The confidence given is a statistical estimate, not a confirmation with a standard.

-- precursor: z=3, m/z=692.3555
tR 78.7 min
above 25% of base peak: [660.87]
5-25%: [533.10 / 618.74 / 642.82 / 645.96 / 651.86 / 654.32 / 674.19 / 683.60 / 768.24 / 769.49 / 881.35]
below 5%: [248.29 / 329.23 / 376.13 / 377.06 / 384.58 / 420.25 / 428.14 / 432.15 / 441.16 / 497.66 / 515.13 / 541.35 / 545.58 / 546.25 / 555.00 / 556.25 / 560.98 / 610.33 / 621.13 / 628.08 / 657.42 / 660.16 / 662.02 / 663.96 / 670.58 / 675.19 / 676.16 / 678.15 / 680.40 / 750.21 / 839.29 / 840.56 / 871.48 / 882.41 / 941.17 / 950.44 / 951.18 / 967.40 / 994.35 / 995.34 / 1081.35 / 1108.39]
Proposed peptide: (tmt)-Q(-nh3)YYTLLNQAPDMLHR 60%
Measured neutral mass: 2074.045 Da
Labelled peaks:
  497.66 b6^2+
  618.74 b8^2+
  654.32 y11^2+ or b9^2+
  768.24 y6 or b4
  839.29 y7
  881.35 b5
  882.41 b5 iso1
  967.40 y8
  994.35 b6
  995.34 b6 iso1

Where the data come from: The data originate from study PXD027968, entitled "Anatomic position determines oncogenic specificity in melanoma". The sample was prepared from Homo sapiens. Recorded for this sample: strain: WM3918; material: melanoma cells; genotype: CRKL overexpression; extract: anti-V5 immunoprecipitation; multiplexed groups: V5-tagged CRKL bait (6 replicates) and untagged CRKL control (5 replicates). Digestion protease: trypsin. Instrument: Orbitrap Fusion Lumos, CID. MS2 resolution: low (0.5 m/z tolerance).